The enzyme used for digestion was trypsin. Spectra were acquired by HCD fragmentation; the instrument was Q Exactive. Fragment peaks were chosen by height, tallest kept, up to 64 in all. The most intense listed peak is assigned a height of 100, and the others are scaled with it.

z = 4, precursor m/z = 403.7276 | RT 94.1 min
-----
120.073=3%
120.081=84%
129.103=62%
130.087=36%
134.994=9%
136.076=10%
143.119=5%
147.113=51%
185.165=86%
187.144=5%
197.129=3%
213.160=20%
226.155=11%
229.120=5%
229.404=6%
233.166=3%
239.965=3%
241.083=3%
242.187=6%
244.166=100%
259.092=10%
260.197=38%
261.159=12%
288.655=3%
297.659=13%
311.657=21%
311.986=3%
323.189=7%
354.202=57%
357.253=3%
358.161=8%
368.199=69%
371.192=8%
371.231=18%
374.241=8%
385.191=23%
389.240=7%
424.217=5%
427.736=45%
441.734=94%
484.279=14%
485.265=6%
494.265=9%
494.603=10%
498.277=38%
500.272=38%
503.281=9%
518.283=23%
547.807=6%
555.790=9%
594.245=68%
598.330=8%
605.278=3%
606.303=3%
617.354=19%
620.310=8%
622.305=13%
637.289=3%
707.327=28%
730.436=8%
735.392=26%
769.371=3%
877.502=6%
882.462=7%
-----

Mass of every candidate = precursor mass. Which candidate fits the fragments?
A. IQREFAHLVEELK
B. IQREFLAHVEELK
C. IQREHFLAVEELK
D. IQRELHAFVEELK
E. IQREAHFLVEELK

Candidate E: IQREAHFLVEELK. Matching the b and y ions to the spectrum gives 11 for A, 8 for B, 8 for C, 8 for D and 15 for E.

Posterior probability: 0.99
Fragment annotation: y1 at 147.11; y2 at 260.20; y3 at 389.24; y4 at 518.28; y5 at 617.35; y6 at 730.44; y7 at 877.50; y12³⁺ at 500.27; b5 at 598.33; b6 at 735.39; b6²⁺ at 368.20; b7 at 882.46; b7²⁺ at 441.73; b8²⁺ at 498.28; b9²⁺ at 547.81; y1-H2O at 129.10; y1-NH3 at 130.09; y2-H2O at 242.19; y3-H2O at 371.23; internal LV-CO at 185.17; internal LV at 213.16; internal VE at 229.12; internal FL-CO at 233.17; internal EE-H2O at 241.08; internal EE at 259.09; internal FL at 261.16; internal VEE at 358.16; immonium F at 120.08